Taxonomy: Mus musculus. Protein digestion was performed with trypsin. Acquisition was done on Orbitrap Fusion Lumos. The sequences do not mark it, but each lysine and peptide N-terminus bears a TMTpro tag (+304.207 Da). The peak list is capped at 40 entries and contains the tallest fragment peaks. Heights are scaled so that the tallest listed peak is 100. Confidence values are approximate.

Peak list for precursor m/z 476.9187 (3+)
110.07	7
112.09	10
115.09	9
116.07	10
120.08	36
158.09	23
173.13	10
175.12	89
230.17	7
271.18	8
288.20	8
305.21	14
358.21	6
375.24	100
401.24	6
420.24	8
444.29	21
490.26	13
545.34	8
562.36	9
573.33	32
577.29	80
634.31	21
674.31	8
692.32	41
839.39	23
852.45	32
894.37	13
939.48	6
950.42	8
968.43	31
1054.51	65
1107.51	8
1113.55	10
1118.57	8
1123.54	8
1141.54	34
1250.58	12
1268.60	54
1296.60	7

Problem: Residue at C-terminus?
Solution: Arginine, symbol R.

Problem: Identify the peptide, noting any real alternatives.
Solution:
#1 REFDSDSLR 99%

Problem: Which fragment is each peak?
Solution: 112.09 imm R-NH3, 120.08 imm F, 158.09 y1-NH3, 175.12 y1, 271.18 y2-NH3, 288.20 y2, 305.21 intact tag, 358.21 y3-NH3, 375.24 y3, 490.26 y4, 562.36 a2, 573.33 b2-NH3, 577.29 y5, 674.31 y6-H2O, 692.32 y6, 839.39 y7, 852.45 b4, 939.48 b5, 950.42 y8-H2O, 968.43 y8, 1054.51 b6, 1113.55 a7, 1123.54 b7-H2O, 1141.54 b7

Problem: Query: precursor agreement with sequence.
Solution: Error in ppm: +0.9 (calculated m/z 476.9183).